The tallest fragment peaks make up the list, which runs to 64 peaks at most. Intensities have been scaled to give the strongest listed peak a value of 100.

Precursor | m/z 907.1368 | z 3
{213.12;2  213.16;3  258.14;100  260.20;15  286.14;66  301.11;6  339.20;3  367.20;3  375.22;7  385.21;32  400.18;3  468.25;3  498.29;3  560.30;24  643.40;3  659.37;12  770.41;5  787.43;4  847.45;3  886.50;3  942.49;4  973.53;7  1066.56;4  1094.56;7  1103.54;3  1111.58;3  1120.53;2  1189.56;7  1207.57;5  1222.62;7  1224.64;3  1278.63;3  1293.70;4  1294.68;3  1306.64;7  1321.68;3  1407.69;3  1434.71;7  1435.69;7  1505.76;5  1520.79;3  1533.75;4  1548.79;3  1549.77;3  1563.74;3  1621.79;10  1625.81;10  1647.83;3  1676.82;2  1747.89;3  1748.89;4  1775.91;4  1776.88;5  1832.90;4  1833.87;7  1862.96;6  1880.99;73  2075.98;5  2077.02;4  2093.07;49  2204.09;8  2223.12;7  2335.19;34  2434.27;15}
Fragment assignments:
260.20	y(2) +LK
375.22	y(3) +D
560.30	y(5) +GQ
659.37	y(6) +V
787.43	y(7) +Q
886.50	y(8) +V
973.53	y(9) +S
1625.81	y(15)
1880.99	y(17) +VR
2093.07	y(19) +PD
2335.19	y(21) +IE
2434.27	y(22) +V
286.14	b(2) +[Carbamidomethyl]-DL
385.21	b(3) +V
498.29	b(4) +I
770.41	y(7)-NH3
1862.96	y(17)-H2O
2204.09	y(20)-H2O
367.20	b(3)-H2O
1278.63	b(23)-NH3 2+
258.14	a(2)
213.16	internal-LV
301.11	internal-GQD
400.18	internal-VGQD
Possible sequences:
  [Carbamidomethyl]-DLVIEPDVRPAFSSYSVQVGQDLK 0.70
Measured neutral mass: 2718.389 Da

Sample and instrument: The material is from Mus musculus. Sample details: strain: C57BL/6; material: knee joint cartilage; health: osteoarthritis (anterior cruciate ligament transection). Protease: trypsin. The instrument was Q Exactive HF.